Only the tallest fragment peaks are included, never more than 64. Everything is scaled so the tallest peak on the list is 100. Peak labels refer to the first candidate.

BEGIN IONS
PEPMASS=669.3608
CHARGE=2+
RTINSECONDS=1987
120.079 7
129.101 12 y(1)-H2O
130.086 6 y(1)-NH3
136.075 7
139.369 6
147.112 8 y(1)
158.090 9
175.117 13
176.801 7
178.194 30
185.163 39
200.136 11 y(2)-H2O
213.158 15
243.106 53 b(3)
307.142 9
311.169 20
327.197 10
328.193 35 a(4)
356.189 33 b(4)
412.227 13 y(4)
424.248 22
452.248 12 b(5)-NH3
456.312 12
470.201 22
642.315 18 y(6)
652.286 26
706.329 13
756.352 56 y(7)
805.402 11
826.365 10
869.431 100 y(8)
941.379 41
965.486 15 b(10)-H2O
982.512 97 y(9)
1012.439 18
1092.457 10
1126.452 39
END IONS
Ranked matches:
1. AGNILLNTEGHAK (confidence 0.99)
Modified residues: none; Chemical formula: C57H96N18O19; Calculated mass: 1336.7099 Da; Explained intensity: 54%; Bonds covered: 7 of 12; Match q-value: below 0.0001; Neutral mass: 1336.707 Da

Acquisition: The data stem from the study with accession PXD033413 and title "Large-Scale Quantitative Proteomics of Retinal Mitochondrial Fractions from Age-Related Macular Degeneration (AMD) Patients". Biological source: Homo sapiens. Sample details: material: retinal pigment epithelium, organelle-enriched fraction; clinical group: early AMD (Minnesota Grading System stage 2). Cleaved with trypsin. Mass spectrometer used: Orbitrap Fusion Lumos.